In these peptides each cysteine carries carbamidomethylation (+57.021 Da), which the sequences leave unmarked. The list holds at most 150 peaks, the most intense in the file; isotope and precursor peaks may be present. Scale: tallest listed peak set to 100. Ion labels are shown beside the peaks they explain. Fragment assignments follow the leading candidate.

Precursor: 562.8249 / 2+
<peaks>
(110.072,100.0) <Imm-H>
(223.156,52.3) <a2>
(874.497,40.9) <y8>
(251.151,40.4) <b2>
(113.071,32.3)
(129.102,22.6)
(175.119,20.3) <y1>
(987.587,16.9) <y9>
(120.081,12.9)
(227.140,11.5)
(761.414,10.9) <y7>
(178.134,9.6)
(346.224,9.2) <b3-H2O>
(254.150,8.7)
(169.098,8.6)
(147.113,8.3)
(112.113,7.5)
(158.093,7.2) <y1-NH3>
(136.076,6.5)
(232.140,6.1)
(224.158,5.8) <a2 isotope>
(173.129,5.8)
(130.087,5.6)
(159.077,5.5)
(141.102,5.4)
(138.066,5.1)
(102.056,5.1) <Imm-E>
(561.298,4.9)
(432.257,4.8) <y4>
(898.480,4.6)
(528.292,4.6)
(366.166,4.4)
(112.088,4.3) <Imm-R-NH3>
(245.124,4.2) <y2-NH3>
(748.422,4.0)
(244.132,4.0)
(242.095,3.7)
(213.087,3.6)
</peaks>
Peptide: HLLSIEGLSR
Confidence in the match: 0.99
Mods: none; Calculated mass: 1123.6350 Da; Intensity explained: 62%; Backbone bonds with an ion: 5 of 9; Source protein: Aspartate carbamoyltransferase catalytic subunit (pyrB, Q0K7N2); Protein's organism: Cupriavidus necator; Observed mass: 1123.635 Da; Order not fixed by the main ion series: S4-E6, G7-S9

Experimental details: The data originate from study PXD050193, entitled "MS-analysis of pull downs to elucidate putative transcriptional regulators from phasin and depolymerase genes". The sample was prepared from Cupriavidus necator H16. Recorded for this sample: strain: Re2058/pCB113 (derived from H16); material: promoter pull-down eluate from crude protein extract; medium: mineral salts medium with canola oil and urea; treatment: promoter DNA pull-down. The peptides result from digestion with trypsin. The spectra were recorded on Q Exactive HF. Fragment m/z values are singly charged equivalents where a charge could be assigned, and as recorded otherwise.